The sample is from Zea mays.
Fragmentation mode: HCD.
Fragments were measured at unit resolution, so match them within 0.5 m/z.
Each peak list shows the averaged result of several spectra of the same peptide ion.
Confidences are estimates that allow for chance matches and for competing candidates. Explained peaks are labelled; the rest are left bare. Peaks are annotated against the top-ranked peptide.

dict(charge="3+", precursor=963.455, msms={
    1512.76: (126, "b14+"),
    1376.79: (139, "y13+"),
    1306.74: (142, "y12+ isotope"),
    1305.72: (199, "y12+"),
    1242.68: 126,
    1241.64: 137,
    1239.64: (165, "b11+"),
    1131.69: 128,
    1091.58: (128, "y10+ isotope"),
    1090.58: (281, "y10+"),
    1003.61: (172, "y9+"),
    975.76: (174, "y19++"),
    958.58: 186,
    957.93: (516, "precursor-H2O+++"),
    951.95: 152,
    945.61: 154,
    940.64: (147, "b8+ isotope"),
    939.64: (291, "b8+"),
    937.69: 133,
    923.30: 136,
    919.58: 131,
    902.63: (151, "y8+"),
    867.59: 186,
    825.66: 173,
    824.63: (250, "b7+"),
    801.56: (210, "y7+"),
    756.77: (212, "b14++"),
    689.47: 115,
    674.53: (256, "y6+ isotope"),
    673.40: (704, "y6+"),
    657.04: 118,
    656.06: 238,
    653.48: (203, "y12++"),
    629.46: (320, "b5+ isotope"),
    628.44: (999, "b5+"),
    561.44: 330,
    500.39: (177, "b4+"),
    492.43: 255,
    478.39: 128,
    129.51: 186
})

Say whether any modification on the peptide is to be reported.
None.

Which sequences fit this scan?
1) RTEIQPVDNGESGEASQSTTKPNEADK (99%)

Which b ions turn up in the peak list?
b4, b5, b7, b8, b11 and b14.

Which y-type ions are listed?
y6, y7, y8, y9, y10, y12, y13 and y19.